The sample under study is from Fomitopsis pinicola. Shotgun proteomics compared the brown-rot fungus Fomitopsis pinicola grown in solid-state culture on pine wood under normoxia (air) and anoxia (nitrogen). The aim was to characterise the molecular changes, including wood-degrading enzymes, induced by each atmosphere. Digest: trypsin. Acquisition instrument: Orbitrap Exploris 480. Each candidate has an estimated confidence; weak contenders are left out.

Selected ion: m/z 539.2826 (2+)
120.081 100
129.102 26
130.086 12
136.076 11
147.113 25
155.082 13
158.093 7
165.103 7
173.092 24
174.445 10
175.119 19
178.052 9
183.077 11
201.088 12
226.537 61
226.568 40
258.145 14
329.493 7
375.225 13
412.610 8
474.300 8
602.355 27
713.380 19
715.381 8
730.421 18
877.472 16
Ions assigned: 147.113 y1; 375.225 y3; 474.300 y4; 602.355 y5; 730.421 y6; 877.472 y7; 201.088 b2; 129.102 y1-H2O; 130.086 y1-NH3; 258.145 y2-H2O; 713.380 y6-NH3; 183.077 b2-H2O; 173.092 a2; 120.081 imm(F)
What it could be:
- EAFQQVVEK: 99%
Modified residues: none | Share of listed intensity explained: 62% | Backbone bonds with an ion: 6 of 8 | Precursor neutral mass: 1076.551 Da